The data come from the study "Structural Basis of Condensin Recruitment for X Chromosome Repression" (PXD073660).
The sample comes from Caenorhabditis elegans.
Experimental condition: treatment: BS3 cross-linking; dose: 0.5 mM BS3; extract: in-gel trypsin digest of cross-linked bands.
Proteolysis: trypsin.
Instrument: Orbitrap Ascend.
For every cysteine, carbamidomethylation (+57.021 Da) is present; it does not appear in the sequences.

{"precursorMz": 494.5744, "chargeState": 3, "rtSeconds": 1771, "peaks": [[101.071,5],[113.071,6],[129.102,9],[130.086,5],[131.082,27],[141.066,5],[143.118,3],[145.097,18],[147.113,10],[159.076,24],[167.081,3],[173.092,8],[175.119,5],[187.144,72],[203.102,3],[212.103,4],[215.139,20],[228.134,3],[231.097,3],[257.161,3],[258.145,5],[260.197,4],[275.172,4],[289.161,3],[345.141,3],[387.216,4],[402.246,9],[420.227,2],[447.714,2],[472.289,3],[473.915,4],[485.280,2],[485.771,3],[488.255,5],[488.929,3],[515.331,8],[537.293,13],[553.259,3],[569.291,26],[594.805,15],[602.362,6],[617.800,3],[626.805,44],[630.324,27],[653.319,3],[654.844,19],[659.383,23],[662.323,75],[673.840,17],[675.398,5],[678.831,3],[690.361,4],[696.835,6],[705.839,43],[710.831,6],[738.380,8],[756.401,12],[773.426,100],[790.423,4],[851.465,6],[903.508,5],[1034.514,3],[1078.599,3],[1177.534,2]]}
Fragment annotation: 129.102 = y1-H2O, 130.086 = y1-NH3, 131.082 = a2, 141.066 = b2-H2O, 147.113 = y1, 159.076 = b2, 212.103 = b3-H2O, 260.197 = y2, 345.141 = b4, 420.227 = y3, 537.293 = y9-CH4SO++, 569.291 = y9++, 594.805 = y10-CH4SO++, 617.800 = y10-H2O++, 626.805 = y10++, 630.324 = y11-CH4SO++, 653.319 = y11-H2O++, 662.323 = y11++, 673.840 = y12-CH4SO++, 675.398 = y5, 696.835 = y12-H2O++, 705.839 = y12++, 790.423 = y6, 903.508 = y7
Rank 1: ASADSM(+15.99)IDRVCIK
Match confidence: 99%
Next best: none in contention
Mods: oxidation on M6 | Monoisotopic mass: 1480.7014 Da | Cleavages seen: 10 of 12 | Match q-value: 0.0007 | Protein match: Condensin complex subunit 1 (dpy-28, Q9U2M1) | Order taken from the database: S5-M6, R9-V10